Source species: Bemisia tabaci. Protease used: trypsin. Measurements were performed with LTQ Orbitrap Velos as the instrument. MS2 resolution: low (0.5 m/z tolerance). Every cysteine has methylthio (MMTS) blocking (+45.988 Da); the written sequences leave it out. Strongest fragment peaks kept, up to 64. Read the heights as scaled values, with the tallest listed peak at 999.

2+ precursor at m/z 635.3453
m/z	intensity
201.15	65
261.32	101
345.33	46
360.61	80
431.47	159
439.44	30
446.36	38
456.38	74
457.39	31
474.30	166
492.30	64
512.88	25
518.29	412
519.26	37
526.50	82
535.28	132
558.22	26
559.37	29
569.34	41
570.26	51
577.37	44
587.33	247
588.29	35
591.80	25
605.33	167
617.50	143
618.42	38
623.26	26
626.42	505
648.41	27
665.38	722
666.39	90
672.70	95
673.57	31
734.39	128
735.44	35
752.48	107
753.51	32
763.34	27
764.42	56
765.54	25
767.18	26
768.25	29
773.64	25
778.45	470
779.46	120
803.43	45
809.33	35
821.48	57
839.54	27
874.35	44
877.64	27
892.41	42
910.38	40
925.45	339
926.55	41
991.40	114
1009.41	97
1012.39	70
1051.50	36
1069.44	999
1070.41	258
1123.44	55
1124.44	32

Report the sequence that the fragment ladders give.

Taking the precursor at m/z 635.3453 with its charge of 2+, we get a neutral mass of 1268.676 Da.

y series, read from the C-terminus, starting from water plus a proton (19.018):
y2 261.32: +242.30 = possibly E + L/I, or K/Q + N (order not shown)
y4 431.47: +170.15 = possibly A + V, or G + L/I (order not shown)
y5 518.29: +86.82 = S
y6 665.38: +147.09 = F
y7 778.45: +113.07 = L/I
y8 925.45: +147.00 = F
y10 1069.44: +143.99 = possibly G + S (order not shown)
Gap from the last y ion to MH+: 200.24 = possibly A + E, or L/I + S, or T + V (order not shown)

b series from the N-terminal end, starting value H+ (1.007):
b2 201.15: +200.14 = possibly A + E, or L/I + S, or T + V (order not shown)
b4 345.33: +144.18 = possibly G + S (order not shown)
b5 492.30: +146.97 = F
b6 605.33: +113.03 = L/I
b7 752.48: +147.15 = F
b8 839.54: +87.06 = S
b9 910.38: +70.84 = A
b10 1009.41: +99.03 = V
b11 1123.44: +114.03 = N
Step from the last b ion to MH+ less water: 128.23 = K/Q

Putting the steps together: {200.14}{144.18}FLFSAVN(K/Q). This is not a full sequence. Each L may be isoleucine.

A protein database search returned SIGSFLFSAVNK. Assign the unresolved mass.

200.14 Da is SI, whose residues add up to 200.116.
144.18 Da is GS, whose residues add up to 144.053.
Whole peptide: calculated 1268.676 Da, measured 1268.676.

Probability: 99%
Matched peaks: 201.15: b2, 261.32: y2, 345.33: b4, 431.47: y4, 474.30: b5-18, 492.30: b5, 518.29: y5, 519.26: y5+i, 526.50: y10-18^2, 535.28: y10^2, 577.37: a6, 587.33: b6-18, 588.29: b6-18+i, 591.80: y11^2, 605.33: b6, 626.42: parent-18^2, 648.41: y6-17, 665.38: y6, 666.39: y6+i, 734.39: b7-18, 735.44: b7-18+i, 752.48: b7, 753.51: b7+i, 778.45: y7, 779.46: y7+i, 821.48: b8-18, 839.54: b8, 892.41: b9-18, 910.38: b9, 925.45: y8, 926.55: y8+i, 991.40: b10-18, 1009.41: b10, 1051.50: y10-18, 1069.44: y10, 1070.41: y10+i, 1123.44: b11, 1124.44: b11+i